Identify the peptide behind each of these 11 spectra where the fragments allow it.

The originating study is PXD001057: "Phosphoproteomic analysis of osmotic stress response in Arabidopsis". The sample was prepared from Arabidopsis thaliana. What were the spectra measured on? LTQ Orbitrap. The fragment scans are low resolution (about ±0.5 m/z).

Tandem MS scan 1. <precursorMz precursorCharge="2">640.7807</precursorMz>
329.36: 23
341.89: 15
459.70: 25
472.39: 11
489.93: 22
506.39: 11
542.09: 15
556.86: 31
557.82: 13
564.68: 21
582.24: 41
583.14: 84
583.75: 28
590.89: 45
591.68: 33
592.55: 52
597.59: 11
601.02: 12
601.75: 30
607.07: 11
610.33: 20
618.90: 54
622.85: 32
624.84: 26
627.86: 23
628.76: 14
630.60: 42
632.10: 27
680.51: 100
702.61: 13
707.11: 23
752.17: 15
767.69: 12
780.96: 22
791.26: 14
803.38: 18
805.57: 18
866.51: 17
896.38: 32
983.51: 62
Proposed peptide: SPISSEPSS[Phospho]PGR
Assignment confidence: highly likely, 85%
Close rivals: SPISSEPS[Phospho]SPGR, less likely, 15%
The doubt is over which residue is modified.
Labelled peaks (top candidate): {"y(3)": 329.36, "b(5)": 472.39, "y(6)-H3PO4": 582.24, "y(5)": 583.14, "y(11)++": 597.59, "prec-H2O++": 632.10, "y(6)": 680.51, "y(8)": 896.38, "y(9)": 983.51}

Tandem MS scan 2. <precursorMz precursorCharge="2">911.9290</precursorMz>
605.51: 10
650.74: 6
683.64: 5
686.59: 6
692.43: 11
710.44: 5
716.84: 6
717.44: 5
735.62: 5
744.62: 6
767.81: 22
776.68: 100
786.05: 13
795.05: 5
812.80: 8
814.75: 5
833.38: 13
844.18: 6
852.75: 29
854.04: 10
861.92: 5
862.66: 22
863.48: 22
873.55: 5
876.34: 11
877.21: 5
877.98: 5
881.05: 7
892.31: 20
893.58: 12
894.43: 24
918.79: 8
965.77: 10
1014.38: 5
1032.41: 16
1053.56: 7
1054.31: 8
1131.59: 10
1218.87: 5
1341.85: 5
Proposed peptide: SALPLKT[Phospho]PENSPTATDT
Assignment confidence: highly likely, 90%
Close rivals: n/a
Source protein: Nuclear pore complex protein NUP50A (NUP50A, Q9C829)
Labelled peaks: {"y(6)": 605.51, "y(7)": 692.43, "y(14)++": 776.68, "y(15)++": 833.38, "b(16)++": 852.75, "y(10)-H2O": 1014.38, "y(10)": 1032.41, "b(10)": 1131.59, "b(11)": 1218.87}

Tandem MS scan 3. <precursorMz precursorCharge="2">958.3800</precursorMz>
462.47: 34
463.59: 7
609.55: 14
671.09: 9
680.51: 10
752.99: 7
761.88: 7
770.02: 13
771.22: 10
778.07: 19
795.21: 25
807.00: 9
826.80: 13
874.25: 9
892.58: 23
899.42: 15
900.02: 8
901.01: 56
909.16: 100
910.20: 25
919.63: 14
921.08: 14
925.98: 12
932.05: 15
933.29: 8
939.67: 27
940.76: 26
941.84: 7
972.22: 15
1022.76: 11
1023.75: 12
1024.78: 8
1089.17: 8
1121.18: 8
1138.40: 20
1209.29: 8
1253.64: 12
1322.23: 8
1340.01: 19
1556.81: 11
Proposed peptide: FDS[Phospho]FNSNNN[Deamidated]DAFSLSR
Assignment confidence: about even, 60%
Close rivals: FDS[Phospho]FNSNN[Deamidated]NDAFSLSR, less likely, 20%; FDS[Phospho]FNSN[Deamidated]NNDAFSLSR, less likely, 10%
The doubt is over which residue is modified.
Labelled peaks (top candidate): {"y(4)": 462.47, "y(4) iso1": 463.59, "y(5)": 609.55, "y(6)": 680.51, "b(6)": 778.07, "y(7)": 795.21, "b(7)-H2O": 874.25, "y(8)-H2O or b(7)": 892.58, "prec-H3PO4++": 909.16, "b(9)": 1121.18, "b(10)-H3PO4 or y(10)": 1138.40, "b(11)-H3PO4": 1209.29, "b(14)-H3PO4": 1556.81}

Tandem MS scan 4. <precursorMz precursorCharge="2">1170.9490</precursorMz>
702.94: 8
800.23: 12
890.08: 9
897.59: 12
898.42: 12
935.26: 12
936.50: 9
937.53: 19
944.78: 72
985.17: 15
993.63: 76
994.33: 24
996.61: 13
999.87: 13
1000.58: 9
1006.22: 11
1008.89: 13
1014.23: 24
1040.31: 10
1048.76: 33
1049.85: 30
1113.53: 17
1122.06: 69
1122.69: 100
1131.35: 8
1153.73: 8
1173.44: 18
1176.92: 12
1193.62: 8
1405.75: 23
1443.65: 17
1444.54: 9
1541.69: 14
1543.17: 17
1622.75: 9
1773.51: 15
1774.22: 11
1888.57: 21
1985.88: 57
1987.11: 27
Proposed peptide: NIQPDSQDSYQQHPSEGDS[Phospho]E
Assignment confidence: about even, 50%
Close rivals: NIQPDSQDSYQQHPS[Phospho]EGDSE, about even, 45%
The doubt is over which residue is modified.
Labelled peaks (top candidate): {"y(7)": 800.23, "y(8)": 937.53, "y(16)++ or y(17)-H3PO4++": 944.78, "y(17)++": 993.63, "b(18)++": 1014.23, "b(19)-H3PO4++": 1048.76, "prec-H3PO4++": 1122.06, "b(10)-NH3": 1131.35, "y(10)": 1193.62, "y(12)": 1443.65, "y(12) iso1": 1444.54, "b(13)": 1541.69, "y(15)": 1773.51, "y(16)": 1888.57, "y(17)": 1985.88}

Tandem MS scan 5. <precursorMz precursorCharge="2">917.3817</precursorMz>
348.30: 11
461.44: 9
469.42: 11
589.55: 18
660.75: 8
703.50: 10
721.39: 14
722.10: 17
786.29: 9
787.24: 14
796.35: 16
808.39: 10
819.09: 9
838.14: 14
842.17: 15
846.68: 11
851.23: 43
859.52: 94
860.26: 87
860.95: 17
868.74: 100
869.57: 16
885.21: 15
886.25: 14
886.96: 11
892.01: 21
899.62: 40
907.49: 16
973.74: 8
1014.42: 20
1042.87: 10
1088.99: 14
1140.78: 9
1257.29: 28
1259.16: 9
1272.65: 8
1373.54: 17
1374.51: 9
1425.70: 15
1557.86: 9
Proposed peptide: unassigned

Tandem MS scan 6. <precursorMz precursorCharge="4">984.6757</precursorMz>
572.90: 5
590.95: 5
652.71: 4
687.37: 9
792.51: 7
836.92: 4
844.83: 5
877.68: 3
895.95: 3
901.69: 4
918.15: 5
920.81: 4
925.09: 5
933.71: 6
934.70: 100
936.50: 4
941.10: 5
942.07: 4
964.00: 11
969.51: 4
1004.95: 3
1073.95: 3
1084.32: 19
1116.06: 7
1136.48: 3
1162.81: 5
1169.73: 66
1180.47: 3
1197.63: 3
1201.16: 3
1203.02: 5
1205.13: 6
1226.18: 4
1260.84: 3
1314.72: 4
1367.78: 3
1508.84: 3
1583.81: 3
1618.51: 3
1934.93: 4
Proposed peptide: unidentified

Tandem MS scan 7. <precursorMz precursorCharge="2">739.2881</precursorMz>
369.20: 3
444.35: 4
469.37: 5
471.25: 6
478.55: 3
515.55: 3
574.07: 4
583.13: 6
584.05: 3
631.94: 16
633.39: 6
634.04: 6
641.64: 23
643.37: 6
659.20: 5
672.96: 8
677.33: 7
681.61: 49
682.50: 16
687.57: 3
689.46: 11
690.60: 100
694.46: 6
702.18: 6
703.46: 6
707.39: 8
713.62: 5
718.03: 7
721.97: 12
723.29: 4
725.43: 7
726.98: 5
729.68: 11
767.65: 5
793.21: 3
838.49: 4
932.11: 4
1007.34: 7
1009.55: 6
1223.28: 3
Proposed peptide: NTGPVS[Phospho]TQAAS[Phospho]ER
Assignment confidence: more likely than not, 80%
Close rivals: NTGPVST[Phospho]QAAS[Phospho]ER, less likely, 15%
The doubt is over which residue is modified.
Source protein: Cellulose synthase A catalytic subunit 3 [UDP-forming] (CESA3, Q941L0)
Labelled peaks (top candidate): {"y(4)-H3PO4": 444.35, "b(5)": 469.37, "y(3)": 471.25, "y(11)++": 631.94, "y(12)-H3PO4++": 633.39, "y(6)-H3PO4": 643.37, "prec-H3PO4++": 690.60, "y(6)-H2O": 723.29, "b(9)-H3PO4": 838.49, "b(10)": 1007.34, "y(8)": 1009.55}

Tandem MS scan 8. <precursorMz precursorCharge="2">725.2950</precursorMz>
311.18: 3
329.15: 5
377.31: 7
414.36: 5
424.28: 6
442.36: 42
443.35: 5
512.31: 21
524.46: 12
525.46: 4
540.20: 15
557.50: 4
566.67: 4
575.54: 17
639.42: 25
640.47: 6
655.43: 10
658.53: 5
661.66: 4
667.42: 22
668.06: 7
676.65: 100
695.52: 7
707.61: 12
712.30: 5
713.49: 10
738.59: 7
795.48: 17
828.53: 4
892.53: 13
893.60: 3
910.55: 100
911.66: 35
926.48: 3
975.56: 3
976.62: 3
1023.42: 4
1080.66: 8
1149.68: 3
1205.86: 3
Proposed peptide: SDS[Phospho]GIN[Deamidated]GVDFTEK
Assignment confidence: about even, 60%
Close rivals: S[Phospho]DSGIN[Deamidated]GVDFTEK, about even, 40%
The doubt is over which residue is modified.
Source protein: Probable galactinol--sucrose galactosyltransferase 5 (RFS5, Q9FND9)
Labelled peaks (top candidate): {"b(4)-H3PO4": 329.15, "y(3)": 377.31, "b(5)-H3PO4": 442.36, "b(5)-H3PO4 iso1": 443.35, "a(5)": 512.31, "y(4)": 524.46, "y(4) iso1": 525.46, "b(5)": 540.20, "b(6)-H3PO4": 557.50, "y(11)-H3PO4++": 575.54, "y(5)": 639.42, "y(5) iso1": 640.47, "b(6)": 655.43, "prec-H3PO4++": 676.65, "b(7)": 712.30, "b(8)-H3PO4": 713.49, "y(6)": 738.59, "y(7)": 795.48, "b(9)-H3PO4": 828.53, "y(8)-H2O": 892.53, "y(8)": 910.55, "y(8) iso1": 911.66, "b(9)": 926.48, "b(10)-H3PO4": 975.56, "y(10)": 1080.66, "y(11)-H3PO4": 1149.68}

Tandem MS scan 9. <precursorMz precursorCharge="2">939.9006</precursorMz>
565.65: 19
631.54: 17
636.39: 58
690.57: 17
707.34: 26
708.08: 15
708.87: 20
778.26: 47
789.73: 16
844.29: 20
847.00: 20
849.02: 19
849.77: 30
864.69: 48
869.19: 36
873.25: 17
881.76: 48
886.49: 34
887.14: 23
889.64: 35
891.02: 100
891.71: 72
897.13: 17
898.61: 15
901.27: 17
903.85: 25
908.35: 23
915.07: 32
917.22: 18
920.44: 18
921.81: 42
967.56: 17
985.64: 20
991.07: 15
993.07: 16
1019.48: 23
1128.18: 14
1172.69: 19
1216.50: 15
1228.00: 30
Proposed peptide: unknown

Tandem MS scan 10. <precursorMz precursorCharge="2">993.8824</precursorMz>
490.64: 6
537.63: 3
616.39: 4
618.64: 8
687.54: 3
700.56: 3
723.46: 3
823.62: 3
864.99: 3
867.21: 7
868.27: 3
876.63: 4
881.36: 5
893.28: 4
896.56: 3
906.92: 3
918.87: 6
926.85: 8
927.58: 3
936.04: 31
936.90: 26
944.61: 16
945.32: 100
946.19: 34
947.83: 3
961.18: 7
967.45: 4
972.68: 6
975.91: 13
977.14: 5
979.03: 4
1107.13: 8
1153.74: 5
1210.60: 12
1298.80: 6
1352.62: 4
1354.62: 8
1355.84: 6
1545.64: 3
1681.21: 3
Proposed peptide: unknown

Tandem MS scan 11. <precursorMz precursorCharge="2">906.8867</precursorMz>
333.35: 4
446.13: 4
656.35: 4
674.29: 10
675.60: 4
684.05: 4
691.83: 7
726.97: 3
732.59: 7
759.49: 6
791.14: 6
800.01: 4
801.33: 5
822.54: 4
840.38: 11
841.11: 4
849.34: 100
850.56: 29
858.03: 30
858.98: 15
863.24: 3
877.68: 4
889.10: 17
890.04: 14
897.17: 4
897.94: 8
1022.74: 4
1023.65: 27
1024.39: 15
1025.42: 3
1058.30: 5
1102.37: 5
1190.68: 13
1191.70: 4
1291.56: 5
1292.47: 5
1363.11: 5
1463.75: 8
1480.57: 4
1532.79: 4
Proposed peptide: no confident match